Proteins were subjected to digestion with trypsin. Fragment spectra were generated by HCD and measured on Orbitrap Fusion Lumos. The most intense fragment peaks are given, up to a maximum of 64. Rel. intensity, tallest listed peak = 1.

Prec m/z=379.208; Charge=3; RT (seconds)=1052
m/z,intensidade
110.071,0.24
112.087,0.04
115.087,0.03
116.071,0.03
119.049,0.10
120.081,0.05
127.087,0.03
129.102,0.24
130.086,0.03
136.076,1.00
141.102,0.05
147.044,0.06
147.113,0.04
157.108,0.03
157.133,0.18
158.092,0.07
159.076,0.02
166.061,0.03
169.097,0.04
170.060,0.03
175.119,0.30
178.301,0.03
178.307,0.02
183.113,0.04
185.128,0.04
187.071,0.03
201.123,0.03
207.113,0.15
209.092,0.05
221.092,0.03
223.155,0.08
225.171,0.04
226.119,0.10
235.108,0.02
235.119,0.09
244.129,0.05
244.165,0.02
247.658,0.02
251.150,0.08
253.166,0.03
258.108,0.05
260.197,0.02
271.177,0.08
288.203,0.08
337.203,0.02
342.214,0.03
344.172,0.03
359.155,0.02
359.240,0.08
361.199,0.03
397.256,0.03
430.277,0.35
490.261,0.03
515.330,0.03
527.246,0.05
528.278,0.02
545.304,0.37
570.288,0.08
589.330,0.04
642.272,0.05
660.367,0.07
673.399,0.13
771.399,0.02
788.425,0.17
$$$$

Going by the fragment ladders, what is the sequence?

Neutral precursor mass: 1134.602 Da, from m/z 379.208 at charge 3+.

y series | from C-terminus | start H2O + H+ (19.018):
y1 175.119: +156.101 = R
y2 288.203: +113.084 = L/I
y3 359.240: +71.037 = A
y4 430.277: +71.037 = A
y5 545.304: +115.027 = D
y6 673.399: +128.095 = K
y7 788.425: +115.026 = D
Taking the last y ion from MH+ leaves 347.18 = a gap, left open

Partial sequence: <347.18>DKDAALR. Any L could be I.

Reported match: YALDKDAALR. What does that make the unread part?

347.18: YAL, 347.185 by calculation
The whole peptide comes to 1134.603 Da, against 1134.602 measured.

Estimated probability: 99%
Marked peaks: 112.087 is imm R-NH3, 136.076 is imm Y, 157.108 is y1-H2O, 157.133 is internal AL-CO, 158.092 is y1-NH3, 159.076 is internal DA-CO, 175.119 is y1, 185.128 is internal AL, 187.071 is internal DA, 207.113 is a2, 235.108 is b2, 244.129 is internal DK, 258.108 is internal DAA, 271.177 is y2-NH3, 288.203 is y2, 337.203 is y6²⁺, 342.214 is y3-NH3, 359.155 is internal DKD, 359.240 is y3, 430.277 is y4, 528.278 is y5-NH3, 545.304 is y5, 673.399 is y6, 771.399 is y7-NH3, 788.425 is y7